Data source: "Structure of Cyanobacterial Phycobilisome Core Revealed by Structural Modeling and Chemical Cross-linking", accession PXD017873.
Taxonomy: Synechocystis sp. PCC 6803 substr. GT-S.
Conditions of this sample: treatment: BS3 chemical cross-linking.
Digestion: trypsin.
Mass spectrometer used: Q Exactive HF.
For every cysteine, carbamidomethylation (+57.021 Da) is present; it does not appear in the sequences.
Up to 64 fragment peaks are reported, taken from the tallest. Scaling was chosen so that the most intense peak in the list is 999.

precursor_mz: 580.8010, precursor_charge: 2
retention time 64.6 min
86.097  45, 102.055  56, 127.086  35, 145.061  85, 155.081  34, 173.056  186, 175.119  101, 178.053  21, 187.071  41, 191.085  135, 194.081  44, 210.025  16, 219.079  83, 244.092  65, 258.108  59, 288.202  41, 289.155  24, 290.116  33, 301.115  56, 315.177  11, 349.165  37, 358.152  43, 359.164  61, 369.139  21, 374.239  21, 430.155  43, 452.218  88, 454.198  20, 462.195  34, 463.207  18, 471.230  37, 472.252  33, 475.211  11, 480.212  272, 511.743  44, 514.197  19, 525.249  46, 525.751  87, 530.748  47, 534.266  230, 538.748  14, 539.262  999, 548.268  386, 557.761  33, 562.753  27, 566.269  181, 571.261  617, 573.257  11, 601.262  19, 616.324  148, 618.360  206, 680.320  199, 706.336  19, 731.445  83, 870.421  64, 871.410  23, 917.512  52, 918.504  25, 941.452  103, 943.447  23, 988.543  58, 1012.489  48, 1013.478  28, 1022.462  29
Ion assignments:
- y3, 374.24
- y5, 618.36
- y6, 731.45
- y8, 917.51
- y9, 988.54
- b1, 173.06
- b2, 244.09
- b3, 301.12
- b4, 430.16
- a1, 145.06
- Imm-L/I, 86.10
- Imm-E, 102.06
Candidates:
1. [Carbamyl]-EAGELPFNIK | 0.90
Chemical formula: C52H81N13O17
Theoretical neutral mass: 1159.5873 Da
Bonds covered: 6 of 9
Species: Synechocystis sp.
Residues the ladder does not order: P6-F7, N8-K10